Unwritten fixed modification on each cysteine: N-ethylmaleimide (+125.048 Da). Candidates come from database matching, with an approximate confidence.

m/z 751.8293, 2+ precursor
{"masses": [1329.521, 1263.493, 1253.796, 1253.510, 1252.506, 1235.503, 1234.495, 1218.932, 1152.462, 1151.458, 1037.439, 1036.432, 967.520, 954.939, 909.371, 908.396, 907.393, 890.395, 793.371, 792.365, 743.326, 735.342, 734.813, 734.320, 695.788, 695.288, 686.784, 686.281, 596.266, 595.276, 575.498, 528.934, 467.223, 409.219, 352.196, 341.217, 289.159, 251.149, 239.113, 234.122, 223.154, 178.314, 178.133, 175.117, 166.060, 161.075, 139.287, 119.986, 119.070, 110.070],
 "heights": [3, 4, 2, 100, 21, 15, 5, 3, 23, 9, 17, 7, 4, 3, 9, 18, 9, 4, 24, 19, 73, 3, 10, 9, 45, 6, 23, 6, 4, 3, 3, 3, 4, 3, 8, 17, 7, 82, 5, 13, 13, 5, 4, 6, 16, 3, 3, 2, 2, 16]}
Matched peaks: 175.117 y1 +R, 409.219 y3 +AY, 735.342 y5 +YY, 792.365 y6 +G, 907.393 y7 +N[Deamidated], 1036.432 y8 +E, 1151.458 y9 +D, 1252.506 y10 +T, 695.288 y11++ +H, 251.149 b2 +LH, 352.196 b3 +T, 467.223 b4 +D, 596.266 b5 +E, 1234.495 y10-H2O, 686.281 y11-H2O++, 223.154 a2, 239.113 int. HT, 110.070 H immonium
Proposed sequence: LHTDEN[Deamidated]GYYAYR
Conf.: firm
Elemental formula: C67H91N17O23 | Monoisotopic mass: 1501.6474 Da | Precursor error: -2.2 ppm | Bond coverage: 9 of 11 | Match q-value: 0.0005 | Measured neutral mass: 1501.644 Da | Order not fixed by the main ion series: A10-Y11

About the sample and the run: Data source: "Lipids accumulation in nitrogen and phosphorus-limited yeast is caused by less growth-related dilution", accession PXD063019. Species in the dataset: Yarrowia lipolytica and Rhodotorula toruloides. Sample conditions: strain: IFO0880; material: cells; method: label-free data-dependent acquisition, Orbitrap Fusion Lumos. The proteins underwent trypsin digestion. Frag. method: HCD.